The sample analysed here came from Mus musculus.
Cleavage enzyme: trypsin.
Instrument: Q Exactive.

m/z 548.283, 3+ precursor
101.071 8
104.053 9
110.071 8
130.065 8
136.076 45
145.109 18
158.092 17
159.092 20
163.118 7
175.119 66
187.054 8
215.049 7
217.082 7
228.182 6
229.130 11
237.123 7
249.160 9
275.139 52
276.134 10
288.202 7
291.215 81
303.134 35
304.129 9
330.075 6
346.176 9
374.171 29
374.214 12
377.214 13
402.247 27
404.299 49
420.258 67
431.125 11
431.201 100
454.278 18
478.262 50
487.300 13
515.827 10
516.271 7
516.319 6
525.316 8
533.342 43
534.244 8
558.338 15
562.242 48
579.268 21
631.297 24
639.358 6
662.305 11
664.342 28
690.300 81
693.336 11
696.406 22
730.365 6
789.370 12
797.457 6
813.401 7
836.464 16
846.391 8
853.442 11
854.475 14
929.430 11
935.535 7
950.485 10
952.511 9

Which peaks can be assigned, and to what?
m/z 291.215: y1
m/z 420.258: y2
m/z 533.342: y3
m/z 696.406: y4
m/z 797.457: y5
m/z 854.475: y6
m/z 664.342: y10(2+)
m/z 431.201: b3
m/z 562.242: b4
m/z 690.300: b5
m/z 789.370: b6
m/z 846.391: b7
m/z 402.247: y2-H2O
m/z 516.319: y3-NH3
m/z 836.464: y6-H2O
m/z 935.535: y7-H2O
m/z 929.430: b8-H2O
m/z 534.244: a4
m/z 662.305: a5
m/z 101.071: immonium Q
m/z 104.053: immonium M
m/z 136.076: immonium Y
m/z 145.109: intact tag

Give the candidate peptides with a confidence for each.
[iTRAQ4plex]-GNDMQVGTYIEK[iTRAQ4plex]
Match confidence: near certain, 99%
Alternative assignments: none found

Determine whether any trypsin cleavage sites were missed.
No, none.

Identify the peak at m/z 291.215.
m/z 291.215 is identified as y1, representing the last residue (K), charge 1+.

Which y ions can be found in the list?
y1, y2, y3, y4, y5, y6 and y10.

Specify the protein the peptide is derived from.
NADH-ubiquinone oxidoreductase 75 kDa subunit, mitochondrial (Ndufs1, Q91VD9), residues 201 to 212.